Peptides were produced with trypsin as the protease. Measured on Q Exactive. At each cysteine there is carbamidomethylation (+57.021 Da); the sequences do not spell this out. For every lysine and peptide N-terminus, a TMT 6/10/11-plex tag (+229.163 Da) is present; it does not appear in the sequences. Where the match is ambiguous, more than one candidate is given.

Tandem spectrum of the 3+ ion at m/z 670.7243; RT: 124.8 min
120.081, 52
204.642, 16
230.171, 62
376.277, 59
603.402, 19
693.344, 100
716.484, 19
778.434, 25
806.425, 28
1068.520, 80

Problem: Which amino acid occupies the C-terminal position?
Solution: Lysine, i.e. K.

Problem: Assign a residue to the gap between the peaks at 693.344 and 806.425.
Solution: They sit 113.081 apart, and that matches leucine or isoleucine (L/I) (residue mass 113.084).

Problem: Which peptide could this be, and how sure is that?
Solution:
#1 ADYNLFDLLLNLK, 0.99

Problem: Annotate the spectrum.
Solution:
| m/z | ion |
|---|---|
| 376.277 | y1 |
| 603.402 | y3 |
| 716.484 | y4 |
| 693.344 | b4 |
| 806.425 | b5 |
| 1068.520 | b7 |
| 778.434 | a5 |
| 120.081 | Imm-F |
| 230.171 | cleaved tag |